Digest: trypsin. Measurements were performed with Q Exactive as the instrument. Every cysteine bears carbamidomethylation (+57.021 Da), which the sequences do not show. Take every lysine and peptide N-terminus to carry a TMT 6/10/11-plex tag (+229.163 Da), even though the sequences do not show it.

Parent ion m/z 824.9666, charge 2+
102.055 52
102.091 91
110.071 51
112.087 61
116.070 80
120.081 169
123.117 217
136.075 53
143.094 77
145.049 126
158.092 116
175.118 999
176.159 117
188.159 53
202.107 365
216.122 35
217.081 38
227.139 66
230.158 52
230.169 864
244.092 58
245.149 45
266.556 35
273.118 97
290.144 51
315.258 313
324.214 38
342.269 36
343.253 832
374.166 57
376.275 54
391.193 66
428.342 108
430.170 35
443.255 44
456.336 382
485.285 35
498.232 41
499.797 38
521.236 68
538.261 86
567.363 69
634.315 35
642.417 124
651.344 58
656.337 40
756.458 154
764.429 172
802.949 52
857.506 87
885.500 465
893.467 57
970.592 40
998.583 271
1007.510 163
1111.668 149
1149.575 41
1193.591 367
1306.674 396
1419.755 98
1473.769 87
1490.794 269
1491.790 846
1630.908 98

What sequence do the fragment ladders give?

The precursor, m/z 824.9666 with charge state 2+, has neutral mass 1647.919 Da.

From the C-terminus, the y series, with water plus one proton (19.018) as its origin:
y1 175.118: +156.100 = R
y2 290.144: +115.026 = D
y3 391.193: +101.049 = T
y4 538.261: +147.068 = F
y5 651.344: +113.083 = L/I
y6 764.429: +113.085 = L/I
y7 893.467: +129.038 = E
y8 1007.510: +114.043 = N
y9 1193.591: +186.081 = W
y10 1306.674: +113.083 = L/I
From the last y ion to the intact peptide (MH+): 342.25 = L/I with the terminal +229.16

b series (read from the N-terminus; start 1.007, a proton):
b1 343.253: +342.246 = L/I with the terminal +229.16
b2 456.336: +113.083 = L/I
b3 642.417: +186.081 = W
b4 756.458: +114.041 = N
b5 885.500: +129.042 = E
b6 998.583: +113.083 = L/I
b7 1111.668: +113.085 = L/I

Result: LIWNELLFTDR, 1647.919 Da (calculated). The ladders do not distinguish L from I.

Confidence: confident, 99%
Ions assigned:
- 102.055: imm E
- 112.087: imm R-NH3
- 120.081: imm F
- 158.092: y1-NH3
- 175.118: y1
- 217.081: int. TD
- 230.169: whole tag
- 244.092: int. NE
- 273.118: y2-NH3
- 290.144: y2
- 315.258: a1
- 343.253: b1
- 374.166: y3-NH3
- 391.193: y3
- 428.342: a2
- 430.170: int. WNE
- 456.336: b2
- 521.236: y4-NH3
- 538.261: y4
- 634.315: y5-NH3
- 642.417: b3
- 651.344: y5
- 756.458: b4
- 764.429: y6
- 857.506: a5
- 885.500: b5
- 893.467: y7
- 970.592: a6
- 998.583: b6
- 1007.510: y8
- 1111.668: b7
- 1193.591: y9
- 1306.674: y10